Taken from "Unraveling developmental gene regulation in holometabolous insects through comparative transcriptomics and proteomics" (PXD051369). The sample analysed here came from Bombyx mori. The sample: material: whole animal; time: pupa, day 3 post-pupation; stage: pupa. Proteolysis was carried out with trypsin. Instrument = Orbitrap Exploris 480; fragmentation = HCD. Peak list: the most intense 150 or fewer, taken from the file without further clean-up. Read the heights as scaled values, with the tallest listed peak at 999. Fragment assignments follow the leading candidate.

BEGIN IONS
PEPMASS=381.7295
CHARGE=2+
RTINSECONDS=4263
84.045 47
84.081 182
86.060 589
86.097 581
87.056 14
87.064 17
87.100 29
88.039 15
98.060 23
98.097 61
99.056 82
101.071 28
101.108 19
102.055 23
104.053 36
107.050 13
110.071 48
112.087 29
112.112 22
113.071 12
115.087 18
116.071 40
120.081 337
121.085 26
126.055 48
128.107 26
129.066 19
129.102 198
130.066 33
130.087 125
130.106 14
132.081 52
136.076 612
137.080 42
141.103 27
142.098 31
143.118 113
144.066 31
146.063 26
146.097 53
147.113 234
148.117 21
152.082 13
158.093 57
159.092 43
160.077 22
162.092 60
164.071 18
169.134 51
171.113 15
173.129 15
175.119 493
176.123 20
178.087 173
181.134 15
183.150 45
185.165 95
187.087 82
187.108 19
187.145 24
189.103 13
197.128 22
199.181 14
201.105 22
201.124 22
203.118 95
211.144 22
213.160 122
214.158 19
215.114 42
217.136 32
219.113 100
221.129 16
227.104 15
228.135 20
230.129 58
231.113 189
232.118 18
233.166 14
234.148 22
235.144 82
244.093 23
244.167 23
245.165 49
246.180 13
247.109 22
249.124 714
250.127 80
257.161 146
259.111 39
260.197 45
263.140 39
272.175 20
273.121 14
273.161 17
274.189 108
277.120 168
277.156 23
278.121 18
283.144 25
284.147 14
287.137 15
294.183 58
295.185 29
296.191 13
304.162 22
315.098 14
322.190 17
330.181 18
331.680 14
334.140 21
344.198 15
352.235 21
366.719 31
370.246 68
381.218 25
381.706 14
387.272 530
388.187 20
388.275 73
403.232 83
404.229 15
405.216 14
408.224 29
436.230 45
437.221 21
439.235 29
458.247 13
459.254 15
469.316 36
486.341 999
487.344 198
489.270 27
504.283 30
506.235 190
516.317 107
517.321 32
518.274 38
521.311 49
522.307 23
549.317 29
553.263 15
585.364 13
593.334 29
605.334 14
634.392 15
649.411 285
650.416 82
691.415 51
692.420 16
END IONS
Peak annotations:
immonium K-NH3 84.081
immonium L/I 86.097
immonium N 87.056
immonium L/I M+1 87.100
a2 101.071
immonium K 101.108
immonium F 120.081
immonium F M+1 121.085
b2 129.066
y1-H2O 129.102
y1-NH3 130.087
y1-H2O M+1 130.106
y1 147.113
y1 M+1 148.117
a3 214.158
y2-NH3 277.156
y2 294.183
y3 408.224
y4-NH3 504.283
y4 521.311
y5 634.392
y6 691.415
y6 M+1 692.420
Best match: AGLLNFK (confident)
Mods: none
Elemental formula: C36H59N9O9
Mass error: +1.1 ppm
Bonds covered: 6 of 6
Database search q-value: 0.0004
Stretches of unproven order: none